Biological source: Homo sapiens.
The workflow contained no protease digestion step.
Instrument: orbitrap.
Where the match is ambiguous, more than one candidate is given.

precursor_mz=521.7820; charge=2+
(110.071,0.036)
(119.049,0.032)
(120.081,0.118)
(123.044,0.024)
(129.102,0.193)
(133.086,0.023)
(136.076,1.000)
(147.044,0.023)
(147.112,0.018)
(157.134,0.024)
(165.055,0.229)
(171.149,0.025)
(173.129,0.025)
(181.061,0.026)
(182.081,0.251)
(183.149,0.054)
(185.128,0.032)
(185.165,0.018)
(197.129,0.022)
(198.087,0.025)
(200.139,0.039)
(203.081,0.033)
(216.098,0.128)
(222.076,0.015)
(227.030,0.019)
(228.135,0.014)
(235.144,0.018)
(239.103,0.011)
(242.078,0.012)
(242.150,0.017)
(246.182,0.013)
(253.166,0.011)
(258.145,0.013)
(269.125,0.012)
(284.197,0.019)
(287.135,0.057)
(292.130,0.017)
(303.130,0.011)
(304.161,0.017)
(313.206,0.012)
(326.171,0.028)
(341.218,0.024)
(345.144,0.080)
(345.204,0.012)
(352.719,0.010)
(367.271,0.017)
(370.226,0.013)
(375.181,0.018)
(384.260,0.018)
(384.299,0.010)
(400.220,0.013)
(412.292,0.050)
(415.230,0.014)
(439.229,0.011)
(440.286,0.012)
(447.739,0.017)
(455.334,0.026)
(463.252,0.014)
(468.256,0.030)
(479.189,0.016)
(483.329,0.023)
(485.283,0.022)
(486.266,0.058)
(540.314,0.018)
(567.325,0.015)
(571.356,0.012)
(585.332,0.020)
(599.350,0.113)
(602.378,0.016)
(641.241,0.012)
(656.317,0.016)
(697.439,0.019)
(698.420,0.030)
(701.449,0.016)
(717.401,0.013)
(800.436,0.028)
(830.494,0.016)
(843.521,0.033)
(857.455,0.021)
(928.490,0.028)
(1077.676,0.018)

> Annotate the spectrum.
imm. Y at 136.076 | AL-CO internal at 157.134 | y1 at 182.081 | AL internal at 185.128 | b2-H2O at 198.087 | AK internal at 200.139 | b2 at 216.098 | b3-H2O at 269.125 | ALV internal at 284.197 | b3 at 287.135 | y2 at 345.144 | AKAL internal at 384.260 | KALV internal at 412.292 | b4 at 415.230 | b5-H2O at 468.256 | b5 at 486.266 | a6 at 571.356 | b6 at 599.350 | b7 at 698.420

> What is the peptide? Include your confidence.
SQAKALVYY, probability 0.99
Further peaks fit a co-eluting peptide: VVAAVIWRK (2+, m/z 521.33): y1 at 147.112 | b4 at 341.218 | b5 at 440.286 | y4 at 602.378 | y5 at 701.449 | y7 at 843.521